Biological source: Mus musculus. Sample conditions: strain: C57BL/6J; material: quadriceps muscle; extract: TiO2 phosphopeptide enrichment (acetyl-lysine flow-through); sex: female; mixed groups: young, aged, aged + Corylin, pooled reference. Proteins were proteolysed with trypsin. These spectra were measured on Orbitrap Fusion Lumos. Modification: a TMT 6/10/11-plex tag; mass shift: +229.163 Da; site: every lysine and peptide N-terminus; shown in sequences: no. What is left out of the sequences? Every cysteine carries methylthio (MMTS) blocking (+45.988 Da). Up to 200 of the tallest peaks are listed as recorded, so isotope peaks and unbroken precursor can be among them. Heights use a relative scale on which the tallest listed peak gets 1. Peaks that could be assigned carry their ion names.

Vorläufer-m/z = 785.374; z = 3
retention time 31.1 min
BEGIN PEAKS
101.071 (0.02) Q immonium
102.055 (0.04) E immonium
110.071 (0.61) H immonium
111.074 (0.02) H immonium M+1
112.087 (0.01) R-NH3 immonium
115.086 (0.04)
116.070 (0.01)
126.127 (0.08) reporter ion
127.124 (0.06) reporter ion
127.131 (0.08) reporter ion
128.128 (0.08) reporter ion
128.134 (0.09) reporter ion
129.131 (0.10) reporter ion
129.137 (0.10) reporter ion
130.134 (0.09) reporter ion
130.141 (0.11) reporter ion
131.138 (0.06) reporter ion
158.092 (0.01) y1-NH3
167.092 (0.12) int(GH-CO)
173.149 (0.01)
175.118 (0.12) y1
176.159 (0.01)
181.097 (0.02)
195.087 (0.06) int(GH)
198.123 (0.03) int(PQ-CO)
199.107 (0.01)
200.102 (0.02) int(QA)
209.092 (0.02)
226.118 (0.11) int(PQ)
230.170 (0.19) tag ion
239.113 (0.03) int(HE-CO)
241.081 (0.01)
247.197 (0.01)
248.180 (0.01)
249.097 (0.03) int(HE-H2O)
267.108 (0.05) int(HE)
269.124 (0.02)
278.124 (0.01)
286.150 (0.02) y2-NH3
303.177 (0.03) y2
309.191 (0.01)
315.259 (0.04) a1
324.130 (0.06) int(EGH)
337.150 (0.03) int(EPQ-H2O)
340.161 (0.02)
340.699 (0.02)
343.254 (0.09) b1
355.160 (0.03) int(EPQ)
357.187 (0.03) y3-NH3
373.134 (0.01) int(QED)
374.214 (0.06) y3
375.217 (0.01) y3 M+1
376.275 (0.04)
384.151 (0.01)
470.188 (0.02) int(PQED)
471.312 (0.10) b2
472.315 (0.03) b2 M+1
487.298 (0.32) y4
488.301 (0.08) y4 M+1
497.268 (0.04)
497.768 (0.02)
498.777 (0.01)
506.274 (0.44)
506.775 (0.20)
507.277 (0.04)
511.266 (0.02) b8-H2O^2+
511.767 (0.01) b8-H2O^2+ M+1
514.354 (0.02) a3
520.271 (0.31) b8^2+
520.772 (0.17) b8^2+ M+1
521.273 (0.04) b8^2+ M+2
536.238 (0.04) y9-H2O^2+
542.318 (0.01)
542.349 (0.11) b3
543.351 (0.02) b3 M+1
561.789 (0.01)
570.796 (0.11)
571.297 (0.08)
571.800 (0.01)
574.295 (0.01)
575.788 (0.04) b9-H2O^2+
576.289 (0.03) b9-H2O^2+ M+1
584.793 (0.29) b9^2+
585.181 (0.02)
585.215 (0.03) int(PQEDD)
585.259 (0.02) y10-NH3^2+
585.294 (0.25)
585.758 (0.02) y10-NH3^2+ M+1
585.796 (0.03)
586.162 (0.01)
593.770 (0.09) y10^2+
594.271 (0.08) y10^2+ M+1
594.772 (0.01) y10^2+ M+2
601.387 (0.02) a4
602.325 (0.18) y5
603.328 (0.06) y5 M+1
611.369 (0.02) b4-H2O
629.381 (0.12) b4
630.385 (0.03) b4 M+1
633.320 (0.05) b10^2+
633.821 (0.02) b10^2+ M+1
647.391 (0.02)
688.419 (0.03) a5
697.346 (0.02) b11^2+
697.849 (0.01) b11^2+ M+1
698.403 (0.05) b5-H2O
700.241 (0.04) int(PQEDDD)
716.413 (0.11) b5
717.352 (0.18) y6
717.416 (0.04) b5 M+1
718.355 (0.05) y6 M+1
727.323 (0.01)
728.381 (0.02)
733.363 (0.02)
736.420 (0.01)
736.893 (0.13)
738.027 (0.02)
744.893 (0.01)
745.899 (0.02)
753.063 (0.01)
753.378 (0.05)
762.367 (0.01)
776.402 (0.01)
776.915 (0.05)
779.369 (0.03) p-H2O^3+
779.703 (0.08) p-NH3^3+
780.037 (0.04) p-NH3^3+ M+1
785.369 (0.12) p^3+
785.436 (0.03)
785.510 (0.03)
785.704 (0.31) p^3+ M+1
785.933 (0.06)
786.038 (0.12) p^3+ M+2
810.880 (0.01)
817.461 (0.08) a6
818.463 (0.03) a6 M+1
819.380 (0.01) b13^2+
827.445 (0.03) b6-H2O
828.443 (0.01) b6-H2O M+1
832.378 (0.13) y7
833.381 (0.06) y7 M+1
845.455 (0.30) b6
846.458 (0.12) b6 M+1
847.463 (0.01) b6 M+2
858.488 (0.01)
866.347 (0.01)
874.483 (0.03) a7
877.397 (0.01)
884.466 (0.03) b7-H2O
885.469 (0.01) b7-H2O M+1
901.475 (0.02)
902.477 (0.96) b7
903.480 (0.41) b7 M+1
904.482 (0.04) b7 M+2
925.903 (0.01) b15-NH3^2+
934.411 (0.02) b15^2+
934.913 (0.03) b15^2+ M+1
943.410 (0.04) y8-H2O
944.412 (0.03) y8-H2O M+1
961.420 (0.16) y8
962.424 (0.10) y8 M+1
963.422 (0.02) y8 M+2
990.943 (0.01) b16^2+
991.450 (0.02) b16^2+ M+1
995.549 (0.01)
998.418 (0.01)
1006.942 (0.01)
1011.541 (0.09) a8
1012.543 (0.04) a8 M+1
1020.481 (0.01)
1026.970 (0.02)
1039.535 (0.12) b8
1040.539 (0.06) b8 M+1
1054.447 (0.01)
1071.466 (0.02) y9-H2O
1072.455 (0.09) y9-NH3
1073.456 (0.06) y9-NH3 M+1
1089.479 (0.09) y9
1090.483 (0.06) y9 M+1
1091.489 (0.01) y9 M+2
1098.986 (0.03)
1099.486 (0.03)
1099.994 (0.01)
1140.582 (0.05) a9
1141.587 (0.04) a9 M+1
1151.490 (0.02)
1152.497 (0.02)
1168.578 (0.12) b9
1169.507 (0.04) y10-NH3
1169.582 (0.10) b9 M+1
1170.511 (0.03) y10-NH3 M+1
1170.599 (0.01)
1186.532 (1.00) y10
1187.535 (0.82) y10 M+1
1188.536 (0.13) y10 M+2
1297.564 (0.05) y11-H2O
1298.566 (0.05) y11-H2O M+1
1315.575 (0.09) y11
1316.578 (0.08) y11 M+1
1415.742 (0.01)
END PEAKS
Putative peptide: LQASSEGHEPQEDDDLAQR [0.99]
Modified residues: only the fixed ones
Elemental formula: C93[13C]4H153N28[15N]O39
Calculated monoisotopic mass: 2353.0985 Da
Matched intensity: 84%
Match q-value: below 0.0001
Protein match: Small ribosomal subunit protein mS23 (Mrps23, Q8VE22)
Residues whose order the peaks leave open: none